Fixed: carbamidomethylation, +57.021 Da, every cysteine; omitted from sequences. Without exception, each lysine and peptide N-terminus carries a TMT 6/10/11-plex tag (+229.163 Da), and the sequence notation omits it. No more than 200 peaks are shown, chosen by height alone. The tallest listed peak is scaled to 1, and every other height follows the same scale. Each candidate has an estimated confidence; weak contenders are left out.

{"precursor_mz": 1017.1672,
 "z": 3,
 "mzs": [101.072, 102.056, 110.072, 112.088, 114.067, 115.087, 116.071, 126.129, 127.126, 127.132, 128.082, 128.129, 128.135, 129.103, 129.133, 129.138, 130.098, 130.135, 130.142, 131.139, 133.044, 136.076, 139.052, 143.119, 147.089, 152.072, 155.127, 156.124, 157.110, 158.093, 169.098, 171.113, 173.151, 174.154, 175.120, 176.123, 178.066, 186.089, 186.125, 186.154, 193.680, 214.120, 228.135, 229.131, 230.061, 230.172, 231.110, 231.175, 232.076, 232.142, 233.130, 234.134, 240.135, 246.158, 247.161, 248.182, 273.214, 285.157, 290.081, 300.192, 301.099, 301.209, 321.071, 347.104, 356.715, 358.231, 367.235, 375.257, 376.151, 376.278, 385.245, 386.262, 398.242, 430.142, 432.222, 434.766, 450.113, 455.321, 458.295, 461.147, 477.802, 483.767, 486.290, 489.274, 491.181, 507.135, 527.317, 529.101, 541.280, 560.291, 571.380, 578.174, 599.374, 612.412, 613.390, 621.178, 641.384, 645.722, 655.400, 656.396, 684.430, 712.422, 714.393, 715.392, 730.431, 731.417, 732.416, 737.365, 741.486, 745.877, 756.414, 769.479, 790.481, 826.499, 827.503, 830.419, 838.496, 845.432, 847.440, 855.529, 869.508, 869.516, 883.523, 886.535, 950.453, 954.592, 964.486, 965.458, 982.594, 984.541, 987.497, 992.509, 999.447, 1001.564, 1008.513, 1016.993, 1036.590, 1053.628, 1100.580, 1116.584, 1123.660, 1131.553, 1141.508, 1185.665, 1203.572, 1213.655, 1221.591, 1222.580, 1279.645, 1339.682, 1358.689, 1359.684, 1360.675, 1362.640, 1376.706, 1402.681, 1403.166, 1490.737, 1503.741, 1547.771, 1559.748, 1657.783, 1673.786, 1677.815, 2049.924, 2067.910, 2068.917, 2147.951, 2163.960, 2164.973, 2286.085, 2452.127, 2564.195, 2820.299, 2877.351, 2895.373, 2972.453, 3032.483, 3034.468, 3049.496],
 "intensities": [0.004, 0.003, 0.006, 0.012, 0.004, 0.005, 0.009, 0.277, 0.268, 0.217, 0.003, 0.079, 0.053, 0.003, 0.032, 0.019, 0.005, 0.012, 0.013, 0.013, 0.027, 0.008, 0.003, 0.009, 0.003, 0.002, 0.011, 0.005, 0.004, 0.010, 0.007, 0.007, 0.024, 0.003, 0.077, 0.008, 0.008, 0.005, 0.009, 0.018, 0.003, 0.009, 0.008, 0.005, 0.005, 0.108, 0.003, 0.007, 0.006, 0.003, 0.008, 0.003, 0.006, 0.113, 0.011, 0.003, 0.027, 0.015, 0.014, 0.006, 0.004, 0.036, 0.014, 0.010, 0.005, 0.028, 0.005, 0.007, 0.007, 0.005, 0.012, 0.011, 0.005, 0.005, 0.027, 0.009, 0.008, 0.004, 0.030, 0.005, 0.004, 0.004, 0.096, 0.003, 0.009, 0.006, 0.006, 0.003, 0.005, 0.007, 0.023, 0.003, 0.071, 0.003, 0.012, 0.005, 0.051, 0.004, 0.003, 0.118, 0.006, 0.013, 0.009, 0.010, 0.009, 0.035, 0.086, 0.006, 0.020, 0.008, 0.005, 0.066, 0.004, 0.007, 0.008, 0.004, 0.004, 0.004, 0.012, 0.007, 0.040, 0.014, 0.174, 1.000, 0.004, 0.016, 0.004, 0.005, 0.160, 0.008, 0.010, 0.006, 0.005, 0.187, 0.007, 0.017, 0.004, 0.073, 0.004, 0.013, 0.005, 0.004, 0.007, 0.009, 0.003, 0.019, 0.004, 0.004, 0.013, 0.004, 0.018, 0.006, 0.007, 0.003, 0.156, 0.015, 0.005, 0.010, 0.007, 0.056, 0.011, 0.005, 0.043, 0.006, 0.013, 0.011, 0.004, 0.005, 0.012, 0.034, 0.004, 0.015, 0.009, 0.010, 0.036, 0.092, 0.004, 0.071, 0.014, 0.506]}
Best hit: AGQLGLNVACCEGNPYDDPKGEAR - 0.99
Mods: only the fixed ones
Calculated mass: 3048.4799 Da
Mass error: -0.0 ppm
Intensity explained: 84%
Bonds covered: 20 of 23
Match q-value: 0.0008
Protein match: Dihydrolipoyl dehydrogenase (odhL, P52992)
Position in protein: 23-46
Organism: Cupriavidus necator
Measured neutral mass: 3048.480 Da
Assigned peaks: y6 (886.535), parent (3049.496), reporter ion (126.129), reporter ion (127.126), reporter ion (127.132), y7 (1001.564), b7 (883.523), b8 (982.594), y10 (1376.706), b5 (656.396), y2 (246.158), tag ion (230.172), b3 (486.290), reporter ion (128.129), y1 (175.120), b9 (1053.628), b4 (599.374), b6 (769.479), y12 (1547.771), reporter ion (128.135), int PKGE (641.384), b14 (1673.786), y6-17 (869.508), b1 (301.209), reporter ion (129.133), a3 (458.295), b2 (358.231), Imm-C(cam) (133.044), a1 (273.214), y4 (432.222), a4 (571.380), a6 (741.486), b10 (1213.655), reporter ion (129.138), y10-18 (1358.689), a8 (954.592), int GLN (285.157), b22^2 (1402.681), int CE (290.081), int CC (321.071), int PKGEA (712.422), y8 (1116.584), y9 (1279.645), reporter ion (130.142), y16-18 (2049.924), reporter ion (131.139), Imm-R-17 (112.088), reporter ion (130.135), b18 (2163.960), y2+i (247.161), y16 (2067.910), b13 (1559.748), y1-17 (158.093), y11 (1490.737), int CEG (347.104), int LG-28 (143.119), y6-18^2 (434.766), int NV-28 (186.125), int PYDD (491.181), y21 (2564.195), a10 (1185.665), int NV (214.120), int CCE (450.113), y7-17 (984.541), y1+i (176.123), y11^2 (745.877), Imm-Y (136.076), int LN (228.135), tag ion+i (231.175), int LG (171.113), a7 (855.529), int PYD (376.151), y11-17^2 (737.365), y10-18+i (1359.684), int AC (232.076), int CCEG (507.135), int CEGN (461.147), int LGLN (398.242), y2-17 (229.131), int GQ (186.089), Imm-Q (101.072), y16+i (2068.917), int PK (455.321), y1-18 (157.110), Imm-E (102.056)

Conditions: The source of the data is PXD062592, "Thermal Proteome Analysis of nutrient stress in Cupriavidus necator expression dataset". This sample is of Cupriavidus necator H16 origin. Digestion was done with trypsin. Instrument of acquisition: Q Exactive. Fragments with a clear isotope pattern were recalculated as singly charged ions.